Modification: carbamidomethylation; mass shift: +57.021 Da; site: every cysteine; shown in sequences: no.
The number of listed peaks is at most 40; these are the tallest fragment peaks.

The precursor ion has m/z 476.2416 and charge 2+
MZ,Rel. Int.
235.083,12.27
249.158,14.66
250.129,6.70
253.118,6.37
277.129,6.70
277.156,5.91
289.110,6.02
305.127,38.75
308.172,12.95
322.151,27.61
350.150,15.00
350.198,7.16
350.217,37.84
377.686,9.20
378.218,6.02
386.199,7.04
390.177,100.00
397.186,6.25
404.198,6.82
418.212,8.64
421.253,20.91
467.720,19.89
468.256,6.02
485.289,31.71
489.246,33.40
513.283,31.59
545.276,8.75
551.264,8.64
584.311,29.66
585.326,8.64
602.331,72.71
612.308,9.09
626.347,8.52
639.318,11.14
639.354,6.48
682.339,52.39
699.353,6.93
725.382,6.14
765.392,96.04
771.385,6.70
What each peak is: 253.118 = y2 +AY, 390.177 = y3 +H, 489.246 = y4 +V, 602.331 = y5 +I, 765.392 = y6 +Y, 350.150 = b2 +WY, 322.151 = a2, 249.158 = int. YI-CO, 277.156 = int. YI, 308.172 = int. VHA, 350.217 = int. IVH, 421.253 = int. IVHA, 513.283 = int. YIVH
Peptide call: WYIVHAY, 99%
Modified residues: none; Precursor error: +3.8 ppm; Explained intensity: 58%; Bond coverage: 5 of 6; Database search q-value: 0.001; Protein: Transcription termination/antitermination protein NusG (nusG, A0A0H3CCY8); Organism: Caulobacter vibrioides; Peptide ends: one end was not made by the enzyme; Order not shown by the fragments: A6-Y7

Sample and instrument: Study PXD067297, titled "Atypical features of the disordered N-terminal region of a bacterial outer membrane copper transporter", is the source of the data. Sample: Caulobacter vibrioides NA1000. The sample: strain: NA1000; medium: PYE. Proteins were proteolysed with trypsin. The mass spectrometer used for acquisition was timsTOF Pro.